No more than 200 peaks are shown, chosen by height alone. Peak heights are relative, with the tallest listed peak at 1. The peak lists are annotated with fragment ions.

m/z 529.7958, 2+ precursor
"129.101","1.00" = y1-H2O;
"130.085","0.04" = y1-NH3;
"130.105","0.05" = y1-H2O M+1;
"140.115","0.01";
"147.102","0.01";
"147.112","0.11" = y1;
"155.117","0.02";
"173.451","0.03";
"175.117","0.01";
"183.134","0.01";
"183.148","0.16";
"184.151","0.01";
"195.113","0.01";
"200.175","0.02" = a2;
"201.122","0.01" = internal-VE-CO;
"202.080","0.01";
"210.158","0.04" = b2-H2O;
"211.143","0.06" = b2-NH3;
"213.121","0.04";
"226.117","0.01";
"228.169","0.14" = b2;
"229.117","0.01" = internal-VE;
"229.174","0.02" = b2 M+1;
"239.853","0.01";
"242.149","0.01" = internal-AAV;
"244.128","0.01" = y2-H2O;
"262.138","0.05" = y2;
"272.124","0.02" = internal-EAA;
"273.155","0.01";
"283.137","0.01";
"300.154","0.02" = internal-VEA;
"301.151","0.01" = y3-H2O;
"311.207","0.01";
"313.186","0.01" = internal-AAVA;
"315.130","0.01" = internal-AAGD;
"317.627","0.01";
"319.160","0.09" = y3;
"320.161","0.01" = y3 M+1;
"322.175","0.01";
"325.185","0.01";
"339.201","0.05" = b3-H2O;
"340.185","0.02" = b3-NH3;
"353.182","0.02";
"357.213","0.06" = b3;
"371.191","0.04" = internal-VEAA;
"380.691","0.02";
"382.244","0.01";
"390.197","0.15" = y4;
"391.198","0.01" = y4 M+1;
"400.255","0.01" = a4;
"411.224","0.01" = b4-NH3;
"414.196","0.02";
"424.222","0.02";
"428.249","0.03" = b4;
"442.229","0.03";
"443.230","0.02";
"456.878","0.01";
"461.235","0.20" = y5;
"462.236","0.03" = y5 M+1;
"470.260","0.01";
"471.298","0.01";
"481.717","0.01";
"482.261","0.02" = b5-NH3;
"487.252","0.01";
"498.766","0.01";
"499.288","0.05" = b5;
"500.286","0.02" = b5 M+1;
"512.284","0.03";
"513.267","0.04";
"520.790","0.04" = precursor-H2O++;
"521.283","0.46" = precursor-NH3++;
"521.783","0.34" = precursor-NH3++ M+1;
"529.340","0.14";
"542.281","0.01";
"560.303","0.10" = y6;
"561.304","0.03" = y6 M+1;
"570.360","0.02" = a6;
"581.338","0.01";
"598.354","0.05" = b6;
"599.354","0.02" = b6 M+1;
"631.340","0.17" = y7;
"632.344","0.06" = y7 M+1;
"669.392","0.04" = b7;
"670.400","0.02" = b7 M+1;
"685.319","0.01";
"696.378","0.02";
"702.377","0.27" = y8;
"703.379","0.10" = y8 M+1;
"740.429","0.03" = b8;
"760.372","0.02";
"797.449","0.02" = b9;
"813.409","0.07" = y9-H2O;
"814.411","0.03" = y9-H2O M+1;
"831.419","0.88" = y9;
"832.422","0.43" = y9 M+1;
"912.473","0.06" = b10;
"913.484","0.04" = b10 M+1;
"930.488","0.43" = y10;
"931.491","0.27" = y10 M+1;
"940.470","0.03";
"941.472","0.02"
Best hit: KVEAAVAAGDK (confidence 99%)
Molecular formula: C45H79N13O16
Precursor mass error: +0.3 ppm
Explained intensity: 87%
Organism: [Clostridium] asparagiforme
Neutral mass: 1057.577 Da
Residues whose order the peaks leave open: none

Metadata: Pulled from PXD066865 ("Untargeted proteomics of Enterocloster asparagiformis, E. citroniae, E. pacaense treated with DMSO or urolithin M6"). Study of urolithin metabolism by gut Enterocloster species. Cultures of E. asparagiformis, E. citroniae and E. pacaense were treated with urolithin M6 or DMSO vehicle, and untargeted proteomics was used to find proteins induced by the urolithin, leading to a 10-hydroxy urolithin dehydroxylase operon (uxd). Experimental condition: material: cell lysate; treatment: vehicle (DMSO); time: 4 h. Digested with trypsin. Acquired on Orbitrap Fusion.